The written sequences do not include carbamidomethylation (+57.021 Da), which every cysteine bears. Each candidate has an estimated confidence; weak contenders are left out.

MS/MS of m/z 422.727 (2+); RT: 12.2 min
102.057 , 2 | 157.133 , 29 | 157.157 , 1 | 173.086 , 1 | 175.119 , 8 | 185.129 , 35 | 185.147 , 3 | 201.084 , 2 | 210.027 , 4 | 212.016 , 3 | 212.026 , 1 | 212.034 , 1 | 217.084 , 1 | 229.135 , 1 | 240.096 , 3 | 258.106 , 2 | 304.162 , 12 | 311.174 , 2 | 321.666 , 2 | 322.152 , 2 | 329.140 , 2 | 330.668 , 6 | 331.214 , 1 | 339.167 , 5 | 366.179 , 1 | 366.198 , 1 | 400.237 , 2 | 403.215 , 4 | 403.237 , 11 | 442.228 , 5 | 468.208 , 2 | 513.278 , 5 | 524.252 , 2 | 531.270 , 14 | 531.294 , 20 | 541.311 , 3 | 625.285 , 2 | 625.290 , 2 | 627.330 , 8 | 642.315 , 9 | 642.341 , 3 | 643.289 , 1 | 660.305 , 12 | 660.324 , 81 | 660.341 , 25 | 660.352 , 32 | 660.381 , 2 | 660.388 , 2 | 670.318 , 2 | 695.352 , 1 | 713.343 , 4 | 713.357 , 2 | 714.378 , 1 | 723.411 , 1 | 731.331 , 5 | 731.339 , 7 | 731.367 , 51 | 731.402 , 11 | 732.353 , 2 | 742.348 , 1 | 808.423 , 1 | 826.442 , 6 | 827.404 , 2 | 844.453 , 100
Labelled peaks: y1 +R 175.119, y2 +E 304.162, y3 +V 403.237, y4 +Q 531.294, y5 +E 660.324, y5++ 330.668, y6 +A 731.367, b2 +LA 185.129, b4 +EQ 442.228, y4-H2O 513.278, y5-H2O 642.315, y5-H2O++ 321.666, y5-NH3++ 322.152, y6-H2O 713.357, a2 157.133, prec 844.453, int EQ-H2O 240.096, int EQ 258.106
Leading candidate: LAEQVER (firm)
Theoretical neutral mass: 843.4450 Da; Backbone bonds with an ion: 6 of 6; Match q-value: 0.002; Measured neutral mass: 843.439 Da

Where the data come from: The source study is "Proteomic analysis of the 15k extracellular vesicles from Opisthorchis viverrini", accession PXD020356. Sampled organism(s): Opisthorchis viverrini. Sample details: material: extracellular vesicles pelleting at 15,000 g (microvesicles); extract: EV cargo (luminal) proteins. Proteolysis was carried out with trypsin. What were the spectra measured on? TripleTOF 6600.